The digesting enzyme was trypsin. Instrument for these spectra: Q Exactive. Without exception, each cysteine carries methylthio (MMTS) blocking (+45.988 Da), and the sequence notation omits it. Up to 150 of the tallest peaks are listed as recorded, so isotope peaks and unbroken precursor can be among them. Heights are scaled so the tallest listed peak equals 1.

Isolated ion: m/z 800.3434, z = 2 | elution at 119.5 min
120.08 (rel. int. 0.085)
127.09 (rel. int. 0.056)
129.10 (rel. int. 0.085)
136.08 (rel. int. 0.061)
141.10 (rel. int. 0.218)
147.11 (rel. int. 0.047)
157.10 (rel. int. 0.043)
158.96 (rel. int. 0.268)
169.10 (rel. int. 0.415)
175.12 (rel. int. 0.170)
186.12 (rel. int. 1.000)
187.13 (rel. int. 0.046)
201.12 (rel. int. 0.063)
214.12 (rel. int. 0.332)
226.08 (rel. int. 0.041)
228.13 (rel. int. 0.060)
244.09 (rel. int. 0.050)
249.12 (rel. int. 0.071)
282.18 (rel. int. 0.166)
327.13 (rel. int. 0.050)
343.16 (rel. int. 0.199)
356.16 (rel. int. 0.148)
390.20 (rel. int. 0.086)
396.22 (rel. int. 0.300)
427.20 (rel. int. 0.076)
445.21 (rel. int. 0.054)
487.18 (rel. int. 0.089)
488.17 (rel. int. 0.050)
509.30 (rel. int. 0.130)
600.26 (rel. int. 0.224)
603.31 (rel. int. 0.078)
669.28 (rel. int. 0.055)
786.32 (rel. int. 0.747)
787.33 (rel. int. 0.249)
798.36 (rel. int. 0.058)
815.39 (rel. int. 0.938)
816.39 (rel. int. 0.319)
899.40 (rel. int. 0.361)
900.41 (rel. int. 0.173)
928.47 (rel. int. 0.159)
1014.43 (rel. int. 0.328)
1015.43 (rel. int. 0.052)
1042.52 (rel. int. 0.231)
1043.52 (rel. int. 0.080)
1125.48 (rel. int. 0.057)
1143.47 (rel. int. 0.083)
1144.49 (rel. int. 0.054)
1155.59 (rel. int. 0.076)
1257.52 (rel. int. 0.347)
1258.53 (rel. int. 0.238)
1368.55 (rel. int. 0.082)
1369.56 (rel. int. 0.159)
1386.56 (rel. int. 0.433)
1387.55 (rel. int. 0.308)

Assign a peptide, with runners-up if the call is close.
* NVENEDIGELCYR (99%)

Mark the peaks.
136.08 [Imm-Y], 175.12 [y1], 186.12 [a2], 187.13 [a2 M+1], 214.12 [b2], 226.08 [EN-H2O internal], 244.09 [EN internal], 343.16 [b3], 487.18 [y3], 600.26 [y4], 786.32 [y6], 787.33 [y6 M+1], 899.40 [y7], 900.41 [y7 M+1], 1014.43 [y8], 1015.43 [y8 M+1], 1125.48 [y9-H2O], 1143.47 [y9], 1257.52 [y10], 1258.53 [y10 M+1], 1368.55 [y11-H2O], 1386.56 [y11]

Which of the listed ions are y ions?
y1, y3, y4, y6, y7, y8, y9, y10 and y11.